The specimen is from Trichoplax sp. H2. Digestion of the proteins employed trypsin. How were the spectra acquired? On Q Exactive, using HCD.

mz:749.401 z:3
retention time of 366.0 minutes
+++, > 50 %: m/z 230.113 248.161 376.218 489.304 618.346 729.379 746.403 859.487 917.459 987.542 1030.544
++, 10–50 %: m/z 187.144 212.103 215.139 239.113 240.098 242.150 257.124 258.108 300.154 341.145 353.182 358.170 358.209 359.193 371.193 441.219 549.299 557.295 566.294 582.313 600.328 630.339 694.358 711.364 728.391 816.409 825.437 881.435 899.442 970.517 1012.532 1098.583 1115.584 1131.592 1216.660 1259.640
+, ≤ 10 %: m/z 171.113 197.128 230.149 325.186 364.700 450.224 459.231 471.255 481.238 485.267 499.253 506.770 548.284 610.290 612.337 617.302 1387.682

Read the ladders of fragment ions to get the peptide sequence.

Precursor record: m/z 749.401 | charge 3+ | neutral mass 2245.181 Da.

Here is the y series, read from the C-terminus and starting from water plus a proton (19.018):
y2 248.161: +229.143 = a gap, perhaps K + T
y3 376.218: +128.057 = Q
y4 489.304: +113.086 = L/I
y5 618.346: +129.042 = E
y6 746.403: +128.057 = Q
y7 859.487: +113.084 = L/I
y8 987.542: +128.055 = Q
y10 1216.660: +229.118 = a gap, perhaps Q + T
Mass difference, last y ion to MH+: 1029.53 = a stretch that the mass alone does not identify

b ladder, starting at 1.007 for a proton, read from the N-terminus:
b2 171.113: +170.106 = a gap, perhaps A + V, or G + L/I
b 600.328: +429.215 = a stretch that the mass alone does not identify
b 729.379: +129.051 = E
b 816.409: +87.030 = S
b 917.459: +101.050 = T
b 1030.544: +113.085 = L/I
b 1131.592: +101.048 = T
b 1259.640: +128.048 = Q
b 1387.682: +128.042 = Q

So far the sequence reads (170.106 Da)(429.215 Da)ESTLTQQLQELQ(229.143 Da), with masses in place of the unread parts. L stands for leucine or isoleucine, which have the same mass.

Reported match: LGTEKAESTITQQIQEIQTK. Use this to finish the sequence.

LG accounts for the 170.106 gap (calc. 170.106).
TEKA accounts for the 429.215 gap (calc. 429.222).
TK accounts for the 229.143 gap (calc. 229.143).
Whole peptide: calculated 2245.180 Da, measured 2245.181.

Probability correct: 0.99
Fragment matches: y7 at 859.487, y6 at 746.403, int. TQ at 230.113, b7 at 729.379, y2 at 248.161, y4 at 489.304, y3 at 376.218, b9 at 917.459, y5 at 618.346, y8 at 987.542, b10 at 1030.544, int. TQQ at 358.170, y10 at 1216.660, y3-NH3 at 359.193, b13^2 at 694.358, y8-NH3 at 970.517, b11^2 at 566.294, y3-H2O at 358.209, y6-H2O at 728.391, b9-H2O at 899.442, b6 at 600.328, b11-H2O^2 at 557.295, int. IQE-H2O at 353.182, y9-H2O^2 at 549.299, int. IQE at 371.193, b10-H2O at 1012.532, y9-NH3 at 1098.583, int. TQ-H2O at 212.103, b11 at 1131.592, int. QI at 242.150, int. QQ at 257.124, int. TI-CO at 187.144, b7-H2O at 711.364, b8 at 816.409, int. QE at 258.108, int. QE-H2O at 240.098, int. TI at 215.139, b12^2 at 630.339, b12 at 1259.640, int. QIQE at 499.253, b9-H2O^2 at 450.224, y6-H2O^2 at 364.700, b10-H2O^2 at 506.770, y8-H2O^2 at 485.267, int. ITQQ at 471.255, y2-H2O at 230.149, int. TI-H2O at 197.128, b9^2 at 459.231, b2 at 171.113, b13 at 1387.682